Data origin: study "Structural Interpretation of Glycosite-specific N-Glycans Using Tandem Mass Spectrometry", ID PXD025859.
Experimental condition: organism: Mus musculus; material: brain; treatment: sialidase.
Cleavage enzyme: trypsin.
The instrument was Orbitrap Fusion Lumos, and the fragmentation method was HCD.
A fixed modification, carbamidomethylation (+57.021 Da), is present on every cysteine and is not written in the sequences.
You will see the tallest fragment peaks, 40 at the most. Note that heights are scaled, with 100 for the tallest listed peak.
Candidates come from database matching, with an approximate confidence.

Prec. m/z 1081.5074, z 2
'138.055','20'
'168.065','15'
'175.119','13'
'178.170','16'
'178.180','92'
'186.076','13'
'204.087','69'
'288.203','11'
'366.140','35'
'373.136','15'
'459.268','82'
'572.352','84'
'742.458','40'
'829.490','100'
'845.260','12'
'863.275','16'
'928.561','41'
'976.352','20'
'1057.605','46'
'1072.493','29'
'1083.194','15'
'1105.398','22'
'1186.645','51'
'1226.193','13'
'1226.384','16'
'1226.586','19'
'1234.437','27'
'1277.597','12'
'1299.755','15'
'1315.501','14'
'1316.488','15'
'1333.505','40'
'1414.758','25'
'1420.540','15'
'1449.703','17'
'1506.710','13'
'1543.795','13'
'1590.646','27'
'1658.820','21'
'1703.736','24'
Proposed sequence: ENEMDEN[Deamidated]LEQ[Deamidated]VSGIIGNLR
Chance of being right: 0.99
Elemental formula: C88H144N24O37S | Calculated mass: 2160.9845 Da | Explained intensity: 68% | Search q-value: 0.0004
Peaks accounted for: 175.119 [y(1) +R], 288.203 [y(2) +L], 459.268 [y(4) +GN], 572.352 [y(5) +I], 742.458 [y(7) +GI], 829.490 [y(8) +S], 928.561 [y(9) +V], 1057.605 [y(10) +Q[Deamidated]], 1186.645 [y(11) +E], 1414.758 [y(13) +N[Deamidated]L], 1543.795 [y(14) +E], 1658.820 [y(15) +D], 373.136 [b(3) +ENE], 863.275 [b(7)], 976.352 [b(8) +L], 1105.398 [b(9) +E], 1234.437 [b(10) +Q[Deamidated]], 1333.505 [b(11) +V], 1420.540 [b(12) +S], 1590.646 [b(14) +GI], 1703.736 [b(15) +I], 845.260 [b(7)-H2O], 1315.501 [b(11)-H2O], 1316.488 [b(11)-NH3], 1072.493 [p-H2O 2+]